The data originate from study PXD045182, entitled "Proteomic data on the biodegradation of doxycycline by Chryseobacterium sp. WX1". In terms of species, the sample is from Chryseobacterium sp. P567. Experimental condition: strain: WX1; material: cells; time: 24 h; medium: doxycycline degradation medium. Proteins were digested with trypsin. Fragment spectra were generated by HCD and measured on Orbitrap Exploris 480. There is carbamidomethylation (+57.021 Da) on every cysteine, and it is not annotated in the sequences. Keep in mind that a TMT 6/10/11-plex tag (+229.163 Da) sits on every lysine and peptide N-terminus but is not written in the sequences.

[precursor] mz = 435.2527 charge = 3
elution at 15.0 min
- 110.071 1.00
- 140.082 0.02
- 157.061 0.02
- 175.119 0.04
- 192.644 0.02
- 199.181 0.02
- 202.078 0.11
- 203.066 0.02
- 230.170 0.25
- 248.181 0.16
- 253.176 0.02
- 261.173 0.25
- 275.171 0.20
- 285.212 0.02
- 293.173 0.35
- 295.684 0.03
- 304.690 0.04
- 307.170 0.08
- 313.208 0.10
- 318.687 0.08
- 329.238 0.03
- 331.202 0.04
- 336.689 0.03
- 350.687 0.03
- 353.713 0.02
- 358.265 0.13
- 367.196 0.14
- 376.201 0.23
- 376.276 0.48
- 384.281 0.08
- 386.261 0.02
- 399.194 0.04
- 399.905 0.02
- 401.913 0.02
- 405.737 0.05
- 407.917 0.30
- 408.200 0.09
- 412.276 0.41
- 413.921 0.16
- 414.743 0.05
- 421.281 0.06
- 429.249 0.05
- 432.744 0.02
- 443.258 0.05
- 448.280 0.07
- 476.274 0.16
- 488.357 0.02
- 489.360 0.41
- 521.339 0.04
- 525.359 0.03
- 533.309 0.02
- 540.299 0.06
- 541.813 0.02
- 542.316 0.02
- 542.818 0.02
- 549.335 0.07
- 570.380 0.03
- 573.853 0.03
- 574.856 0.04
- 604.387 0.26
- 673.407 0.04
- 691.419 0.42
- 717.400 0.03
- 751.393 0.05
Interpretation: M(+15.99)VHSDLK 98%
Modifications: oxidation on M1 | Chemical formula: C51[13C]8H100N12[15N]2O16S | Error: -0.7 ppm | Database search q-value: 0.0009 | Neutral mass: 1302.736 Da | Order not fixed by the main ion series: M1-V2
Marked peaks:
110.07,immonium H
203.07,int SD
230.17,intact tag
307.17,b3^2
350.69,b4^2
358.27,y1-H2O
376.28,y1
399.19,b5-H2O^2
405.74,y5-H2O^2
408.20,b5^2
412.28,b2-CH4SO
413.92,parent-CH4SO^3
414.74,y5^2
429.25,parent-H2O^3
448.28,a2
476.27,b2
489.36,y2
549.34,b3-CH4SO
604.39,y3
673.41,y4-H2O
691.42,y4
751.39,b5-CH4SO